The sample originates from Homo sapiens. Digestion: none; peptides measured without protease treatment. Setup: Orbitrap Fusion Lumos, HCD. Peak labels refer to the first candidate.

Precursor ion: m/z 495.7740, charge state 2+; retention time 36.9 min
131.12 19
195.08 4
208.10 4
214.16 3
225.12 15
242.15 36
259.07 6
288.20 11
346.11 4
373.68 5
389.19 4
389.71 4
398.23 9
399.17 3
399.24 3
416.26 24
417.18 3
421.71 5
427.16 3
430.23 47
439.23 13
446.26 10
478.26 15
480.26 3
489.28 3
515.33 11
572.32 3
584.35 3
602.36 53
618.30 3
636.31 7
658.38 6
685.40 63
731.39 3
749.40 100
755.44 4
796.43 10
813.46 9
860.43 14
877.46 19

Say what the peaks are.
214.16 is a2, 225.12 is b2-17, 242.15 is b2, 288.20 is y2, 389.19 is b3, 399.24 is y3-17, 416.26 is y3, 421.71 is b7-17^2, 430.23 is b7^2, 439.23 is y7^2, 515.33 is y4, 584.35 is y5-18, 602.36 is y5, 685.40 is y6-64, 731.39 is y6-18, 749.40 is y6, 813.46 is y7-64, 860.43 is y7-17, 877.46 is y7

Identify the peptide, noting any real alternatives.
  IQM(ox)SVQRI (99%)

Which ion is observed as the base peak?
That's y6 at m/z 749.40, in other words the last 6 residues (MSVQRI), charge 1+.

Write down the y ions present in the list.
y2, y3, y4, y5, y6 and y7.

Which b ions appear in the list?
b2, b3 and b7.